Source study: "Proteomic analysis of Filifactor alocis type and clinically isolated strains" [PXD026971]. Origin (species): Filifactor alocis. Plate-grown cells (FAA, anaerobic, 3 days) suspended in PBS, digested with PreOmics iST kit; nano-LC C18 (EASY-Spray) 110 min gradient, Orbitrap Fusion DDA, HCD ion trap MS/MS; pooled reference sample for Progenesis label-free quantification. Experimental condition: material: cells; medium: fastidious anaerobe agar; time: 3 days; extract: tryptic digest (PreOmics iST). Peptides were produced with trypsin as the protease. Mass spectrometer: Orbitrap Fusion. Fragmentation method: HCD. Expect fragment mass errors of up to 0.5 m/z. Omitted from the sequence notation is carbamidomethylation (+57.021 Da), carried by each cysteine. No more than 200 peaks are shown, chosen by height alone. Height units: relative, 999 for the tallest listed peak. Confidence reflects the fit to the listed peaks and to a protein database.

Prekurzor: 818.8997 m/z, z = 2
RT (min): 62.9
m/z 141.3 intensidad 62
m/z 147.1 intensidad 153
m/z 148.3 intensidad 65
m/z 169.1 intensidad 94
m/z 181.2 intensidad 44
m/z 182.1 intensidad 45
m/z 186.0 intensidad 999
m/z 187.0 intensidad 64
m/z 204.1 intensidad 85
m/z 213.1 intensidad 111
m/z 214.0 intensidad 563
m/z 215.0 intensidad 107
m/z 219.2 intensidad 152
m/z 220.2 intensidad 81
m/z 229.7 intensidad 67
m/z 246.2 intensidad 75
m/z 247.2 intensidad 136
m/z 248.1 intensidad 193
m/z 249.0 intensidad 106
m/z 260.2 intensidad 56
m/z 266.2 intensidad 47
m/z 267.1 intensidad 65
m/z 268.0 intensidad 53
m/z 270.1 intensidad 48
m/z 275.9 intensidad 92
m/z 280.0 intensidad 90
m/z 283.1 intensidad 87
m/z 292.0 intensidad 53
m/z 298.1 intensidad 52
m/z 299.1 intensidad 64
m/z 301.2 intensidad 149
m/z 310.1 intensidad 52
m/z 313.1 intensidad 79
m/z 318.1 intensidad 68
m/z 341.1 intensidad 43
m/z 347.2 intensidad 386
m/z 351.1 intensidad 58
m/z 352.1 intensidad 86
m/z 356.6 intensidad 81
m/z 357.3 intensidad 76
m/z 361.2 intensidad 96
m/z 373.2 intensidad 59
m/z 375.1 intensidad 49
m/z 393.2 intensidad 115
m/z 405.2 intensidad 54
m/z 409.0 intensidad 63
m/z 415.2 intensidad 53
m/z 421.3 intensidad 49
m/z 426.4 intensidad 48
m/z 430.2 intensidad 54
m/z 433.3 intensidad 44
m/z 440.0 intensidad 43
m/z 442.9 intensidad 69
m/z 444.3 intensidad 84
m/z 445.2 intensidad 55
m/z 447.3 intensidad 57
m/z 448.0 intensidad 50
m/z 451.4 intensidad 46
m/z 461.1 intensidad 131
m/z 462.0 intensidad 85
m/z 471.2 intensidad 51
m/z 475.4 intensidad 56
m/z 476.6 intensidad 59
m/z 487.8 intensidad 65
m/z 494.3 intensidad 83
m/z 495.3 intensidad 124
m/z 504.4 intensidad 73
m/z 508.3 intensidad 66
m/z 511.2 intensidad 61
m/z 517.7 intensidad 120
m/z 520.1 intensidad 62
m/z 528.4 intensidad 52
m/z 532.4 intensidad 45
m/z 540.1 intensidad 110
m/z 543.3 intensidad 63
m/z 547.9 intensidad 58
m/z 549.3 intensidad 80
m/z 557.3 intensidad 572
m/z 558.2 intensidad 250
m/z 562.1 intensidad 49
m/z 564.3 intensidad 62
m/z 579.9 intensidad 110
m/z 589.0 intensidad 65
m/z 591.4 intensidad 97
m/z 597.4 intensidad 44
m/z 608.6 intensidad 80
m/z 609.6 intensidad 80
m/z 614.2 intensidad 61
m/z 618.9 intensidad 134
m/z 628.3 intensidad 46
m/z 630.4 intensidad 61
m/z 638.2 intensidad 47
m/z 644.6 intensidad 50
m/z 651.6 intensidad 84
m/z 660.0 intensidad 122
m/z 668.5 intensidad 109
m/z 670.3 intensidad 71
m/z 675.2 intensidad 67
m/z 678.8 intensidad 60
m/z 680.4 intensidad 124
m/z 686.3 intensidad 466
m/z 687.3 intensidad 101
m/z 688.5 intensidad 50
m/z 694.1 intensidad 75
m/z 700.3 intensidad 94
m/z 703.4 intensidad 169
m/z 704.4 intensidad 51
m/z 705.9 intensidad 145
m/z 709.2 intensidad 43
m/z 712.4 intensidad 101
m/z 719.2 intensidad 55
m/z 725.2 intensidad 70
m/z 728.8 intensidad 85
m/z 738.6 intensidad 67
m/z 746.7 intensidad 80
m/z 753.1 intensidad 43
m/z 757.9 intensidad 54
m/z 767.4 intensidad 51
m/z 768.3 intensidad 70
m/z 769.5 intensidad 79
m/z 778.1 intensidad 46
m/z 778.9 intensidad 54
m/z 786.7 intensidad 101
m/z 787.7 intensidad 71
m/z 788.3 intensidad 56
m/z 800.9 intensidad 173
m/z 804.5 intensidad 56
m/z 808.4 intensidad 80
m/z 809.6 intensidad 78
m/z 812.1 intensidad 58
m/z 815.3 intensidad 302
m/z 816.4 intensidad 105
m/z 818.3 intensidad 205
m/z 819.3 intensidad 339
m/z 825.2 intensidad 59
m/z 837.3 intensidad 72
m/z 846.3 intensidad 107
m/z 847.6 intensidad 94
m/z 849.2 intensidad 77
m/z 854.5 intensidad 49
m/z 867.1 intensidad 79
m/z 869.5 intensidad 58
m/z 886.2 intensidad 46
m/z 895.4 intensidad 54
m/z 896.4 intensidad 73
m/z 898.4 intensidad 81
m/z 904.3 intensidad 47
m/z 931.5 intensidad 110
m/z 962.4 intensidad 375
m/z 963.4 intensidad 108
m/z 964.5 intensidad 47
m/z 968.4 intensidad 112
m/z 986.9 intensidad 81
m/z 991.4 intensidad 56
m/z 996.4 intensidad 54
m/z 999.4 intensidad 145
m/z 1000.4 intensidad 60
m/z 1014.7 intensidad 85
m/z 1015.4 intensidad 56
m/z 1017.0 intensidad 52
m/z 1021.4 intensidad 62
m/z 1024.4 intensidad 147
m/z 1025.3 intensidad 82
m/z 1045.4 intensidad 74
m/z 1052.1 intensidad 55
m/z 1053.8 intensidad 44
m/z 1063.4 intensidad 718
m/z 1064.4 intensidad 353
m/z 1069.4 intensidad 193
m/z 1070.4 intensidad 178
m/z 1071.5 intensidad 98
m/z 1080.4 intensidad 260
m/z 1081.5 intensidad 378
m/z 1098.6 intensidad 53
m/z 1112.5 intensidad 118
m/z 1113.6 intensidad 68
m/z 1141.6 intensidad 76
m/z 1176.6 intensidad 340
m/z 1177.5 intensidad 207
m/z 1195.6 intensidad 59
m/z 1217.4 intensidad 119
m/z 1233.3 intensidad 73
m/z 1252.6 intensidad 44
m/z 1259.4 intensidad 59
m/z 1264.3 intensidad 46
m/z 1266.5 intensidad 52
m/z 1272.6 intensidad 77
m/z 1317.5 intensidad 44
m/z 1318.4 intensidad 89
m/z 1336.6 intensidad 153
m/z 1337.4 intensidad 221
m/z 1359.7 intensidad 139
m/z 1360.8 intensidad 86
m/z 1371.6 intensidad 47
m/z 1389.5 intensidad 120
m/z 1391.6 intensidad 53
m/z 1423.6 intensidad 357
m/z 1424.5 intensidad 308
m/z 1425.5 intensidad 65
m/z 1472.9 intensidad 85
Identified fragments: 147.1 = y1 +K | 260.2 = y2 +I | 347.2 = y3 +S | 557.3 = y5 +PI | 686.3 = y6 +E | 815.3 = y7 +E | 962.4 = y8 +M(+15.99) | 1063.4 = y9 +T | 1176.6 = y10 +L | 1336.6 = y11 +C | 1423.6 = y12 +S | 712.4 = y12^2+ | 214.0 = b2 +NV | 301.2 = b3 +S | 461.1 = b4 +C | 675.2 = b6 +LT | 1080.4 = b9 +M(+15.99)EE | 1045.4 = y9-H2O | 283.1 = b3-H2O | 186.0 = a2 | 558.2 = y5 13C | 687.3 = y6 13C | 816.4 = y7 13C | 963.4 = y8 13C | 1064.4 = y9 13C | 1424.5 = y12 13C
Match: NVSCLTM(+15.99)EEPISIK
Estimated confidence: secure, 99%
Modified residues: oxidation on M7
Formula: C68H117N17O25S2
Monoisotopic mass: 1635.7848 Da
Precursor mass error: +0.0 ppm
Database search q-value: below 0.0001
Protein match: 5-methylthioadenosine/S-adenosylhomocysteine deaminase (mtaD, D6GSF6)
Location: 7-20
Organism: Filifactor alocis
Observed mass: 1635.785 Da
Order not shown by the fragments: N1-V2, P10-I11